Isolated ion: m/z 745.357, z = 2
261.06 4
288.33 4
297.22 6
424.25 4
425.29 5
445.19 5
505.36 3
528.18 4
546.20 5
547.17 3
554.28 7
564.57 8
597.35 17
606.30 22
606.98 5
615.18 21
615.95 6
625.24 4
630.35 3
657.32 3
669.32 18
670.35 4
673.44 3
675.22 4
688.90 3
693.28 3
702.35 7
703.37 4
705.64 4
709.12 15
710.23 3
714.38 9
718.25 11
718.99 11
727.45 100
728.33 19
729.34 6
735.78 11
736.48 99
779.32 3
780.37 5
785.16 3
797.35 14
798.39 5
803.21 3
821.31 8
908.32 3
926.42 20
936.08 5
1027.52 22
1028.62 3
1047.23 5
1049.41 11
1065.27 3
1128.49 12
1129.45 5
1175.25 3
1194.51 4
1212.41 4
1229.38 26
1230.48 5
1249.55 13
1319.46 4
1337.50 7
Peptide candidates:
1. LFTTTEQDEQGSK[Label:13C(6)] | 99%
Calculated mass: 1488.7039 Da
Bonds covered: 11 of 12
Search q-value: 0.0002
Stretches of unproven order: G11-S12
Ions assigned: 261.06 b2, 297.22 y3, 425.29 y4, 445.19 b4-H2O, 546.20 b5-H2O, 554.28 y5, 606.30 y11-H2O^2, 615.18 y11^2, 669.32 y6, 670.35 y6 13C, 688.90 y12^2, 693.28 b6, 736.48 precursor-H2O^2, 779.32 y7-H2O, 780.37 y7-NH3, 797.35 y7, 798.39 y7 13C, 821.31 b7, 926.42 y8, 1027.52 y9, 1028.62 y9 13C, 1128.49 y10, 1129.45 y10 13C, 1229.38 y11, 1230.48 y11 13C, 1337.50 b12

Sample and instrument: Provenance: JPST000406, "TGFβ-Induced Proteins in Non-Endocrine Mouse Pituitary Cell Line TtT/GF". Species sampled: Mus musculus. Proteolysis: trypsin. Acquired on LTQ Orbitrap. Fragment masses are of low resolution, good to about 0.5 m/z.